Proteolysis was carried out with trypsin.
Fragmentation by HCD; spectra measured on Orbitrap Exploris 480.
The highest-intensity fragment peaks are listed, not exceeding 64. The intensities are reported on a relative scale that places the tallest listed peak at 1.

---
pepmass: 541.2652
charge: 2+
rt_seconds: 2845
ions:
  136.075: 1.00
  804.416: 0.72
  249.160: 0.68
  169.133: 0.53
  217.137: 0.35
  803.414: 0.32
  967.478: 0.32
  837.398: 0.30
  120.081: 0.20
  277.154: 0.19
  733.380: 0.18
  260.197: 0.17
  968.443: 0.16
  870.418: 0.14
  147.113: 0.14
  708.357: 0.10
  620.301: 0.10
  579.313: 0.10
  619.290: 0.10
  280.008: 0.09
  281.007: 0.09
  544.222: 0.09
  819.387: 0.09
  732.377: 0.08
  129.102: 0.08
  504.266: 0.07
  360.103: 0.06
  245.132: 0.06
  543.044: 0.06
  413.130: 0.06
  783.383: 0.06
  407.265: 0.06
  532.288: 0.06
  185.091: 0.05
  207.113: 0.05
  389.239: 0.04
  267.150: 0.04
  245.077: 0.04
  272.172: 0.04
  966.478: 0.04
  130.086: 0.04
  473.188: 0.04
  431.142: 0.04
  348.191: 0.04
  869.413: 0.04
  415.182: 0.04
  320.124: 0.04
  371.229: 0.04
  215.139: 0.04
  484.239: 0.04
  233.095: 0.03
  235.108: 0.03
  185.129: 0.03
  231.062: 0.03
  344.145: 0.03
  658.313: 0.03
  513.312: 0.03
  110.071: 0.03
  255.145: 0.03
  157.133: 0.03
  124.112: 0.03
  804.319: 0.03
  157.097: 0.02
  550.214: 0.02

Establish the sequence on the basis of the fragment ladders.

The uncharged mass of the precursor at m/z 541.2652 (2+) is 1080.516 Da.

y series from the C-terminal end, starting value H2O + H+ (19.018):
y1 147.113: +128.095 = K
y2 260.197: +113.084 = L/I
y3 407.265: +147.068 = F
y5 579.313: +172.048 = possibly D + G (order not shown)
y6 708.357: +129.044 = E
y7 837.398: +129.041 = E
y8 968.443: +131.045 = M
From the final y ion to the full peptide (MH+): 113.08 = L/I

From these steps alone: LMEE<172.048>FLK. Leu and Ile weigh the same, so both are written L.

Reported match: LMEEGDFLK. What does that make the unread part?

- GD: calculated 172.048, observed 172.048
Calculated mass 1080.516 Da; observed 1080.516 Da.

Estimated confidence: 99%
Explained peaks: 120.08 = Imm-F | 129.10 = y1-H2O | 130.09 = y1-NH3 | 147.11 = y1 | 217.14 = a2 | 245.13 = b2 | 260.20 = y2 | 320.12 = internal-GDF | 407.27 = y3 | 431.14 = internal-EEGD | 579.31 = y5 | 708.36 = y6 | 804.32 = b7-H2O | 819.39 = y7-H2O | 837.40 = y7 | 968.44 = y8
Further peaks fit a co-eluting peptide: LYALDDELK (2+), giving 277.15 = b2 | 348.19 = b3 | 389.24 = y3 | 504.27 = y4 | 619.29 = y5 | 732.38 = y6 | 803.41 = y7 | 966.48 = y8